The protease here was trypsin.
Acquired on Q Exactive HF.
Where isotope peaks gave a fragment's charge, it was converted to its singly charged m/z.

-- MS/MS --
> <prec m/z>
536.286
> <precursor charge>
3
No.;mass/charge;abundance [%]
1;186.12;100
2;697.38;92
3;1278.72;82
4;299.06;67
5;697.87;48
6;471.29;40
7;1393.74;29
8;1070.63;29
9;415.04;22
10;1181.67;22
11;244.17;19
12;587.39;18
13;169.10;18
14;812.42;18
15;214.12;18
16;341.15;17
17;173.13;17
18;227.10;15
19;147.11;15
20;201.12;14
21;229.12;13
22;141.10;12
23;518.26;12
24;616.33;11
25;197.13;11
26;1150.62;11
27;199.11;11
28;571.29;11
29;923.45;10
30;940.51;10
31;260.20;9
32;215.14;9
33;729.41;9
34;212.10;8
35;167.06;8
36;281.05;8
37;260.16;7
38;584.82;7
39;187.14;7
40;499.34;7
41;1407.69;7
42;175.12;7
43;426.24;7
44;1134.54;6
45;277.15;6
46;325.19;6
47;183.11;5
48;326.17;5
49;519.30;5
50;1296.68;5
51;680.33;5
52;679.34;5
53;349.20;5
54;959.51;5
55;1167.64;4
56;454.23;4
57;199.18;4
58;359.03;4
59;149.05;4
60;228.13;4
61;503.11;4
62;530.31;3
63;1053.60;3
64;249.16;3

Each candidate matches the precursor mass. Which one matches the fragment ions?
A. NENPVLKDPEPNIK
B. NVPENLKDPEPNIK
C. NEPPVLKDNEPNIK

B, NVPENLKDPEPNIK.

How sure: 0.99
Ion assignments: 147.11 -> y1, 260.20 -> y2, 471.29 -> y4, 697.38 -> y6, 349.20 -> y6++, 812.42 -> y7, 940.51 -> y8, 1053.60 -> y9, 1167.64 -> y10, 1296.68 -> y11, 1393.74 -> y12, 214.12 -> b2, 1150.62 -> y10-NH3, 186.12 -> a2, 325.19 -> int(PNI), 326.17 -> int(VPE), 341.15 -> int(PEN), 454.23 -> int(PENL)